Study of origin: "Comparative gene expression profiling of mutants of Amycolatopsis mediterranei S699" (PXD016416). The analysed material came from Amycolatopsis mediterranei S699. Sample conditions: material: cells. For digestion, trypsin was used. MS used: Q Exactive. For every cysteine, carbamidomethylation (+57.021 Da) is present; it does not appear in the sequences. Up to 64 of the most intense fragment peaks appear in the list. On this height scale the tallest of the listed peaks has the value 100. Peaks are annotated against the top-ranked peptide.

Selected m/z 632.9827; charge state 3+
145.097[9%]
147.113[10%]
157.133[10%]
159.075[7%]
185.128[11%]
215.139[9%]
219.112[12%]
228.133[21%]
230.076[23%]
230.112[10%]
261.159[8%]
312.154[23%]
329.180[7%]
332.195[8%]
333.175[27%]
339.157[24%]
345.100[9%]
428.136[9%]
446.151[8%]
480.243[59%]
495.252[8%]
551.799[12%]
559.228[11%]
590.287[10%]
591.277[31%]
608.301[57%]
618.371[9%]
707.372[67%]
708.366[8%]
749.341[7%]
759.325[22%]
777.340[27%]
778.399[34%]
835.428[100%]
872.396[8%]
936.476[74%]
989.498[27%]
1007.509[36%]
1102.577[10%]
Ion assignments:
m/z 147.113: y1
m/z 157.133: int(AL-CO)
m/z 159.075: int(TG)
m/z 185.128: int(AL)
m/z 215.139: int(TL)
m/z 219.112: int(FA)
m/z 228.133: int(VQ)
m/z 230.076: b3
m/z 230.112: int(ATG)
m/z 261.159: int(LF)
m/z 329.180: int(TGAV)
m/z 332.195: int(LFA)
m/z 333.175: y3
m/z 345.100: b4
m/z 428.136: b5-H2O
m/z 446.151: b5
m/z 480.243: y4
m/z 495.252: y10-H2O^2
m/z 551.799: y11-H2O^2
m/z 559.228: b6
m/z 590.287: y5-H2O
m/z 591.277: y5-NH3
m/z 608.301: y5
m/z 707.372: y6
m/z 749.341: a8
m/z 759.325: b8-H2O
m/z 777.340: b8
m/z 778.399: y7
m/z 835.428: y8
m/z 936.476: y9
m/z 989.498: y10-H2O
m/z 1007.509: y10
m/z 1102.577: y11-H2O
Top hit: GGDDTLFALATGAVQFGEK, 99%
PTMs: none
Molecular formula: C84H129N21O29
Precursor error: -0.1 ppm
Share of listed intensity explained: 91%
Residues whose order the peaks leave open: G1-D3, F7-A8, G17-E18